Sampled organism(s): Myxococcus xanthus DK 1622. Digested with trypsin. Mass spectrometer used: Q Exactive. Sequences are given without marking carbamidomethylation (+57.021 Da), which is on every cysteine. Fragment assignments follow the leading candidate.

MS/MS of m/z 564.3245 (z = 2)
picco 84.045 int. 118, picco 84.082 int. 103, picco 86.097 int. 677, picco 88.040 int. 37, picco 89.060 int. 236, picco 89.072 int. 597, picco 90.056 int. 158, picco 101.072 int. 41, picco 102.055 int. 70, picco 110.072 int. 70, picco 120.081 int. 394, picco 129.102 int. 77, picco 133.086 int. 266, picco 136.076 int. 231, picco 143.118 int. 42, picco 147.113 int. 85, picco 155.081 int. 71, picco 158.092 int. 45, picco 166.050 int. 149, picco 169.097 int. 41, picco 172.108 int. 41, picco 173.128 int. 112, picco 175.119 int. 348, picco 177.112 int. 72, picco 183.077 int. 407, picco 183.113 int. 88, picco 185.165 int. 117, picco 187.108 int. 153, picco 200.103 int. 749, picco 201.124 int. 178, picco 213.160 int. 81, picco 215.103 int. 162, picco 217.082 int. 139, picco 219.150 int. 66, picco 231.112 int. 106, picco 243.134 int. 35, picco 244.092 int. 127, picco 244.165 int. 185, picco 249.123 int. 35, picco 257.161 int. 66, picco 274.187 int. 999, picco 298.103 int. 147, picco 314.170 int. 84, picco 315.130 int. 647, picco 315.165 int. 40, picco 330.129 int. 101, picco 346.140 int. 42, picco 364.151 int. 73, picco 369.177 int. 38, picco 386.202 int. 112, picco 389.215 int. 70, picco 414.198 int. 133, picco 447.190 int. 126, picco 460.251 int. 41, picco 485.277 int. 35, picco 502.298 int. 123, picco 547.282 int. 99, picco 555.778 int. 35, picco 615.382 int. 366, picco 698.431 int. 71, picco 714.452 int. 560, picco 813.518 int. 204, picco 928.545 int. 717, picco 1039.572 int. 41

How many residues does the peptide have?
10 amino acid residues.

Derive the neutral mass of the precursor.
1126.634 Da, i.e. (m/z − 1.00728) × 2.

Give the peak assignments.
[(84.045, "Imm-Q-NH3"), (86.097, "Imm-L/I"), (88.040, "Imm-D"), (101.072, "Imm-Q"), (158.092, "y(1)-NH3"), (172.108, "a(2)"), (175.119, "y(1)"), (183.077, "b(2)-NH3"), (185.165, "int(VI-CO)"), (187.108, "int(DV-CO)"), (200.103, "b(2)"), (213.160, "int(VI)"), (215.103, "int(DV)"), (244.092, "int(QD)"), (257.161, "y(2)-NH3"), (274.187, "y(2)"), (298.103, "b(3)-NH3"), (314.170, "int(DVV)"), (315.130, "b(3)"), (386.202, "a(4)"), (389.215, "y(3)"), (414.198, "b(4)"), (485.277, "y(4)-NH3"), (502.298, "y(4)"), (615.382, "y(5)"), (714.452, "y(6)"), (813.518, "y(7)"), (928.545, "y(8)"), (1039.572, "y(9)-NH3")]

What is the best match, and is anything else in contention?
AQDVVILDVR
Confidence: 99%

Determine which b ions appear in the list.
b2, b3 and b4.